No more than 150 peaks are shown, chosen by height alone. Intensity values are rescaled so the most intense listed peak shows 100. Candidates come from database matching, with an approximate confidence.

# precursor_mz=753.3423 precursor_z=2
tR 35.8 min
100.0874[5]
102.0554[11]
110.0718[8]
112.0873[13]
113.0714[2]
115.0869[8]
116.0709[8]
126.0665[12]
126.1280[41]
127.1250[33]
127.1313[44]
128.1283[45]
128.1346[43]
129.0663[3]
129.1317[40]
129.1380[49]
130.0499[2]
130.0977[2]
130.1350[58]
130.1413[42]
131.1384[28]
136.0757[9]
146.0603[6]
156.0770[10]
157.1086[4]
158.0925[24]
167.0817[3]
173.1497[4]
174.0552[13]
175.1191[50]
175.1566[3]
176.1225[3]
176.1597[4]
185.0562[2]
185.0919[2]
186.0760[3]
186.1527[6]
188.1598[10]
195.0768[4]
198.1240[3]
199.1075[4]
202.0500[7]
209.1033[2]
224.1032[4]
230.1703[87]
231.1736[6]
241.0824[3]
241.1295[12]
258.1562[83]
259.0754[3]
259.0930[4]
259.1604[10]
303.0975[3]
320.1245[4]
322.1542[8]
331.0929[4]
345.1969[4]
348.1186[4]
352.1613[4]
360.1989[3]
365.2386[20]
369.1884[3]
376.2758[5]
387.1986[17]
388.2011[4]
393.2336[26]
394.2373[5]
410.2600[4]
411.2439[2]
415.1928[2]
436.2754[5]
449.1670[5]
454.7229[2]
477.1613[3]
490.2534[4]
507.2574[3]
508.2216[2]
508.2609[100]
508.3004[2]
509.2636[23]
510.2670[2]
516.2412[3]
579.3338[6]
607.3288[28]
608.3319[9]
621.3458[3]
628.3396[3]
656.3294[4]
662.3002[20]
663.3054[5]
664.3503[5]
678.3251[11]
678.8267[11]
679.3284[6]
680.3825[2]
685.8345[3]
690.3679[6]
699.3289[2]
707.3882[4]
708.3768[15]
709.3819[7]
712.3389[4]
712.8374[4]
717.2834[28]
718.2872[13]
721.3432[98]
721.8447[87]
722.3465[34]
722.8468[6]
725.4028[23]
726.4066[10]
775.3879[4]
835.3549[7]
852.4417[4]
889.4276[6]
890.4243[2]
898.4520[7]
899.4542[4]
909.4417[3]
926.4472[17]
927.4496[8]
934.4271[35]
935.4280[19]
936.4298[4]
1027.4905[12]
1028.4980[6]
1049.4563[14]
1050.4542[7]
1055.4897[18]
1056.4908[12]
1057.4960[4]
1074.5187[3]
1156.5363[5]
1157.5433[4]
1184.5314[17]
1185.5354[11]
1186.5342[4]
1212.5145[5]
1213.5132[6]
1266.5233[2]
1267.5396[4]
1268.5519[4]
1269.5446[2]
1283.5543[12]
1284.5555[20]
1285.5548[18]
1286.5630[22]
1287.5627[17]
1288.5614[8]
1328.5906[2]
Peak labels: 102.0554 = imm. E, 112.0873 = imm. R-NH3, 126.1280 = reporter ion, 127.1250 = reporter ion, 127.1313 = reporter ion, 128.1283 = reporter ion, 128.1346 = reporter ion, 129.1317 = reporter ion, 129.1380 = reporter ion, 130.1350 = reporter ion, 130.1413 = reporter ion, 131.1384 = reporter ion, 136.0757 = imm. Y, 157.1086 = y_1-H2O, 158.0925 = y_1-NH3, 175.1191 = y_1, 176.1225 = y_1 iso1, 230.1703 = intact tag, 231.1736 = intact tag iso1, 258.1562 = y_2-CH4SO, 259.1604 = y_2-CH4SO iso1, 322.1542 = y_2, 365.2386 = a_1, 387.1986 = y_3-CH4SO, 388.2011 = y_3-CH4SO iso1, 393.2336 = b_1, 394.2373 = b_1 iso1, 449.1670 = TW[Dioxidation]E internal, 477.1613 = W[Dioxidation]EE internal, 490.2534 = b_2-H2O, 508.2609 = b_2, 509.2636 = b_2 iso1, 510.2670 = b_2 iso2, 516.2412 = y_4-CH4SO, 579.3338 = a_3, 607.3288 = b_3, 608.3319 = b_3 iso1, 680.3825 = a_4, 690.3679 = b_4-H2O, 708.3768 = b_4, 709.3819 = b_4 iso1, 721.3432 = parent-CH4SO 2+, 721.8447 = parent-CH4SO 2+ iso1, 722.3465 = parent-CH4SO 2+ iso2, 722.8468 = parent-CH4SO 2+ iso3, 835.3549 = y_6-CH4SO, 898.4520 = a_5, 899.4542 = a_5 iso1, 926.4472 = b_5, 927.4496 = b_5 iso1, 934.4271 = y_7-CH4SO, 935.4280 = y_7-CH4SO iso1, 936.4298 = y_7-CH4SO iso2, 1027.4905 = a_6, 1028.4980 = a_6 iso1, 1049.4563 = y_8-CH4SO, 1050.4542 = y_8-CH4SO iso1, 1055.4897 = b_6, 1056.4908 = b_6 iso1, 1057.4960 = b_6 iso2, 1156.5363 = a_7, 1157.5433 = a_7 iso1, 1184.5314 = b_7, 1185.5354 = b_7 iso1, 1186.5342 = b_7 iso2
Peptide call: [TMT6plex]-YDVTW[Dioxidation]EEM[Oxidation]R (fairly high)
PTMs: a TMT 6/10/11-plex tag on the N-terminus, dioxidation on W5 and oxidation on M8
Chemical formula: C62[13C]4H97N14[15N]O23S
Monoisotopic mass: 1504.6707 Da
Bonds covered: 8 of 8
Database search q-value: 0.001
Neutral mass: 1504.670 Da

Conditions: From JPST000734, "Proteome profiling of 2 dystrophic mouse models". Taxonomy: Mus musculus. Sample conditions: strain: C57BL/6 background; material: tibialis anterior muscle; health: mixed: healthy and Duchenne muscular dystrophy models; time: 80 weeks of age; multiplexed genotypes: wild type, mdx, mdx52 (3 mice each); fraction: IEF fraction 21. Digestion was done with trypsin. Tandem mass spectra were obtained on Q Exactive by means of HCD fragmentation.